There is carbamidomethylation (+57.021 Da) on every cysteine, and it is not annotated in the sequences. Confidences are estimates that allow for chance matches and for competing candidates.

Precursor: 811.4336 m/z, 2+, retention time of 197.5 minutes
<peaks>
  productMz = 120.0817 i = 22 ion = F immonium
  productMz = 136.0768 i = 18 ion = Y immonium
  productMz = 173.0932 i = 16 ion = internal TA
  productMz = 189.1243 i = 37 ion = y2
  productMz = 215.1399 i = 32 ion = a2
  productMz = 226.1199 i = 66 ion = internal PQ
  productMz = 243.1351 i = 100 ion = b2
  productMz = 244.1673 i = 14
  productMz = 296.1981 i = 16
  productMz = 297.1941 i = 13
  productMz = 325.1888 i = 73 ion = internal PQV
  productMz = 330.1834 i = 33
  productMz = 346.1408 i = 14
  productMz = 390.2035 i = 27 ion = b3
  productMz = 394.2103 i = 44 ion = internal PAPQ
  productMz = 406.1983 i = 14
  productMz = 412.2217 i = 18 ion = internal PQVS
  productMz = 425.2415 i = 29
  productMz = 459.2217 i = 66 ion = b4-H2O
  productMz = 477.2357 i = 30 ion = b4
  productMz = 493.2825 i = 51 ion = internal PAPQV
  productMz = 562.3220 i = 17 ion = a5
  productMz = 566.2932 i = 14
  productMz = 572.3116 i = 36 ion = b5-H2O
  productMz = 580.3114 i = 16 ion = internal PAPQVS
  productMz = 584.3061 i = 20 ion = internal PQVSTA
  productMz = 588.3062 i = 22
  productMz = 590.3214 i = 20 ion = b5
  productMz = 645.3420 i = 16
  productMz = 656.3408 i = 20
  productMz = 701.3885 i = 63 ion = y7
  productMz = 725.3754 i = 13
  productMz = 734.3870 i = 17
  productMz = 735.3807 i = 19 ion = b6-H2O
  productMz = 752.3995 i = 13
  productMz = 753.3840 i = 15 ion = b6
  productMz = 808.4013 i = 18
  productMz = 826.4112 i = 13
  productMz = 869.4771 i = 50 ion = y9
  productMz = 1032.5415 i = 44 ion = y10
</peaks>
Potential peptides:
  LEFSIYPAPQVSTAV, probability 0.99
Modifications: none
Formula: C76H116N16O23
Precursor mass error: +7.8 ppm
Order not fixed by the main ion series: L1-E2, P7-A8, P9-T13, A14-V15

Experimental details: Taxonomy: Homo sapiens. Recorded for this sample: method: Q Exactive, LC-MS/MS. How were the ions fragmented? By HCD.